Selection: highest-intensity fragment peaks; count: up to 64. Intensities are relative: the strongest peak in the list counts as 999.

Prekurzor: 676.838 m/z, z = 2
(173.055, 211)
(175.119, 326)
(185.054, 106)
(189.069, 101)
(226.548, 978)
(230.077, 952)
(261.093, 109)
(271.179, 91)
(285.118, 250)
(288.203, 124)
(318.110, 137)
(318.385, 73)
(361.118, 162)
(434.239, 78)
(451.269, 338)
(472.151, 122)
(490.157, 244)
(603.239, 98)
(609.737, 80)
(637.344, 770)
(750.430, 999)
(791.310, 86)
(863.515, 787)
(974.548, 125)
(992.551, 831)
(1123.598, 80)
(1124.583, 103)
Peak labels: 175.12 -> y1 +R, 288.20 -> y2 +I, 451.27 -> y3 +Y, 637.34 -> y4 +W, 750.43 -> y5 +I, 863.52 -> y6 +I, 992.55 -> y7 +E, 1123.60 -> y8 +M, 173.06 -> b2 +DG, 230.08 -> b3 +G, 361.12 -> b4 +M, 490.16 -> b5 +E, 603.24 -> b6 +I, 271.18 -> y2-NH3, 434.24 -> y3-NH3, 974.55 -> y7-H2O, 472.15 -> b5-H2O, 189.07 -> internal GM, 318.11 -> internal GME
Sequence: DGGMEIIWYIR, very strong
Mods: none
Elemental formula: C62H93N15O17S
Intensity explained: 79%
Bonds covered: 9 of 10
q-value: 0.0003
Species: Fervidobacterium gondwanense
Precursor neutral mass: 1351.661 Da

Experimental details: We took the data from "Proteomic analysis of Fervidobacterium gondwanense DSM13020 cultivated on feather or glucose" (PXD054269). The sample was sourced from Fervidobacterium gondwanense DSM 13020. Sample conditions: strain: DSM 13020; genome: CP126501. Digestion enzyme: trypsin. Source instrument: Orbitrap Exploris 480.